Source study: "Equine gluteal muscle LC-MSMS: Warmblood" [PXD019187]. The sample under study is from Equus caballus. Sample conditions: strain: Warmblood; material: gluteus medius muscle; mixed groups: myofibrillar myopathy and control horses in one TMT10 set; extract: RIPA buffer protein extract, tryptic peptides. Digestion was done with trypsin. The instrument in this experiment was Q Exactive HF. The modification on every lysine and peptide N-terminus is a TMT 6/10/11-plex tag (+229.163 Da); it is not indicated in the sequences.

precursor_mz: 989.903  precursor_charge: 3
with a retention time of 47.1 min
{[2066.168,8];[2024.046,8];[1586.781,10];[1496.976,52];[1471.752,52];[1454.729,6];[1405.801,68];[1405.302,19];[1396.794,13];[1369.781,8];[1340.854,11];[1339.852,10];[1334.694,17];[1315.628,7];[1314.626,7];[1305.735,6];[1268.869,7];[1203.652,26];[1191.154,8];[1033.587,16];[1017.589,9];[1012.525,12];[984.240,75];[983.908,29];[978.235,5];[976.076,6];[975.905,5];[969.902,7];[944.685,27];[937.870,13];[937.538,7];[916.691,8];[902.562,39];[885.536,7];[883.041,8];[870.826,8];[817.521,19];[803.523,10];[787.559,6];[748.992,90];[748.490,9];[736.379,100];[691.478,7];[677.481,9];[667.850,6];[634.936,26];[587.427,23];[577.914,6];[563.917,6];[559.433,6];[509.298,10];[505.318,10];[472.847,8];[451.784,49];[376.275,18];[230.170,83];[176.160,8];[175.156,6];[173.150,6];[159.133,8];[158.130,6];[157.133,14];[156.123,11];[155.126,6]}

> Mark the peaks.
376.275 -> y1; 505.318 -> y2; 902.562 -> y5; 451.784 -> y5 2+; 1017.589 -> y6; 509.298 -> y6 2+; 1203.652 -> y8; 1334.694 -> y9; 667.850 -> y9 2+; 1471.752 -> y10; 736.379 -> y10 2+; 1586.781 -> y11; 2024.046 -> y15; 1012.525 -> y15 2+; 1191.154 -> y16 2+; 587.427 -> b1; 944.685 -> b2; 472.847 -> b2 2+; 577.914 -> b4 2+; 1268.869 -> b5; 634.936 -> b5 2+; 691.478 -> b6 2+; 1496.976 -> b7; 748.992 -> b7 2+; 817.521 -> b8 2+; 883.041 -> b9 2+; 976.076 -> b11 2+; 2066.168 -> b12; 1033.587 -> b12 2+; 885.536 -> y5-NH3; 1454.729 -> y10-NH3; 559.433 -> a1; 916.691 -> a2; 983.908 -> p-H2O 3+; 984.240 -> p-NH3 3+; 230.170 -> tag ion

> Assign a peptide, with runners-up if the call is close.
KKPLNIDHMGEDQLREK
ID confidence: firm, 99%
Next best: none close

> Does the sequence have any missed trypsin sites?
Yes, 2; the enzyme did not cut after K1 and R15.

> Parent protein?
Troponin T, slow skeletal muscle (TNNT1, A0A5F5PEL3), residues 181 to 197.

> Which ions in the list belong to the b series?
b1, b2, b4, b5, b6, b7, b8, b9, b11 and b12.

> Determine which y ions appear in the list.
y1, y2, y5, y6, y8, y9, y10, y11, y15 and y16.